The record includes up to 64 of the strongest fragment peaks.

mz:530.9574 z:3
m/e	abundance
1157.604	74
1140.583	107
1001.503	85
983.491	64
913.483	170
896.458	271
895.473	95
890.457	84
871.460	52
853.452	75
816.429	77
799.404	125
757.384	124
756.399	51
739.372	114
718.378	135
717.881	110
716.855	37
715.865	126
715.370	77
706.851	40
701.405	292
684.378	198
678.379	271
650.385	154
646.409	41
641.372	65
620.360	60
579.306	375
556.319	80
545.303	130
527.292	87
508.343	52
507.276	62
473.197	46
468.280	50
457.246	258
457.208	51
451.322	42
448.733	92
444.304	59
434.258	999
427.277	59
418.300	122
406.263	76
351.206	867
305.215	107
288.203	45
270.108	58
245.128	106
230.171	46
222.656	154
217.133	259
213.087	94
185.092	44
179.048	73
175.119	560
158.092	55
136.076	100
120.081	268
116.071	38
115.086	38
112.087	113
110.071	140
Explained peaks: 175.12 is y1, 444.30 is y3, 222.66 is y3++, 701.41 is y6, 351.21 is y6++, 816.43 is y7, 913.48 is y8, 457.25 is y8++, 1157.60 is y10, 579.31 is y10++, 434.26 is b1, 678.38 is b3, 890.46 is b5, 158.09 is y1-NH3, 427.28 is y3-NH3, 556.32 is y4-NH3, 684.38 is y6-NH3, 799.40 is y7-NH3, 895.47 is y8-H2O, 896.46 is y8-NH3, 448.73 is y8-NH3++, 1140.58 is y10-NH3, 406.26 is a1, 650.39 is a3, 185.09 is int PD-CO, 213.09 is int PD, 217.13 is int PF-CO, 245.13 is int PF, 270.11 is int PDG, 457.21 is int PFPD, 112.09 is immonium R-NH3, 120.08 is immonium F, 305.22 is cleaved tag
Peptide call: [TMTpro]-EPFPDGAELRR [secure]
Modified residues: a TMTpro tag on the N-terminus | Formula: C64[13C]7H112N18[15N]2O21 | Mass error: +1.1 ppm | Explained intensity: 74% | Backbone bonds with an ion: 6 of 10 | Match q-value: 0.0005 | Protein: E3 ubiquitin-protein ligase TRIM65 (TRIM65, Q6PJ69) | Neutral mass: 1589.850 Da

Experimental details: The biological material was derived from Homo sapiens. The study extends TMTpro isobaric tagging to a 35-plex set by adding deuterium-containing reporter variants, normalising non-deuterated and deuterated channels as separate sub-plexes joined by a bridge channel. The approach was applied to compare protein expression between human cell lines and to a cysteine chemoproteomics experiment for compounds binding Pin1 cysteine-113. Experimental condition: material: cells. The proteins underwent trypsin digestion. Fragmentation = HCD.